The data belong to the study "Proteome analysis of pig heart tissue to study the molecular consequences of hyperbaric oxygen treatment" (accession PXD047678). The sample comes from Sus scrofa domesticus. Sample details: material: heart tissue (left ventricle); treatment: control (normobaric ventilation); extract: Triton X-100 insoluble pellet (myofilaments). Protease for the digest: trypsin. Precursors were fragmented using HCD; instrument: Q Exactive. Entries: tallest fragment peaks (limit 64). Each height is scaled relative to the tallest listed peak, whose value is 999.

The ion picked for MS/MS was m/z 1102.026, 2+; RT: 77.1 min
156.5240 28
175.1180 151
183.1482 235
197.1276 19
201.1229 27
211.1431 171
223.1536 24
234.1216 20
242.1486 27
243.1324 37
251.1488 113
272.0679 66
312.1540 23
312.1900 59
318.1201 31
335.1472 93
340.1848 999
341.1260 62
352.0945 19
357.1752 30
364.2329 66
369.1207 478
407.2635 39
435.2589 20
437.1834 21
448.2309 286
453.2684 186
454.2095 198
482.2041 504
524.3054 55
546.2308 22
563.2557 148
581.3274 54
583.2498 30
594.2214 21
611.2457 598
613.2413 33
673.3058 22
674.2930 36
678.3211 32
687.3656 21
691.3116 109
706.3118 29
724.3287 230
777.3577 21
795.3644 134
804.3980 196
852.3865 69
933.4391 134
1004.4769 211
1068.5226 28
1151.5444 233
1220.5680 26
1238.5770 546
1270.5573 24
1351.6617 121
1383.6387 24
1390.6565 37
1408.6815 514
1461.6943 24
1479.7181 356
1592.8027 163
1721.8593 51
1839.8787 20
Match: C(cam)Q(-nh3)PLELAGLSFAELQDLC(cam)R (fair)
Neutral mass: 2202.037 Da
Annotated peaks: y1+ at 175.1180, internal PL-CO at 183.1482, internal LS at 201.1229, internal PL at 211.1431, internal LQ at 242.1486, internal LE at 243.1324, b2+ at 272.0679, y2-NH3+ at 318.1201, y2+ at 335.1472, internal PLE at 340.1848, a3+ at 341.1260, b3-NH3+ at 352.0945, internal LQD at 357.1752, b3+ at 369.1207, y3+ at 448.2309, internal PLEL at 453.2684, a4+ at 454.2095, b4+ at 482.2041, internal PLELA at 524.3054, y4-NH3+ at 546.2308, y4+ at 563.2557, internal PLELAG at 581.3274, a5+ at 583.2498, b5-NH3+ at 594.2214, b5+ at 611.2457, y5-H2O+ at 673.3058, y5-NH3+ at 674.2930, y5+ at 691.3116, b6-H2O+ at 706.3118, b6+ at 724.3287, b7-H2O+ at 777.3577, b7+ at 795.3644, y6+ at 804.3980, b8+ at 852.3865, y7+ at 933.4391, y8+ at 1004.4769, y9+ at 1151.5444, y10-H2O+ at 1220.5680, y10+ at 1238.5770, y11+ at 1351.6617, y12+ at 1408.6815, y13-H2O+ at 1461.6943, y13+ at 1479.7181, y14+ at 1592.8027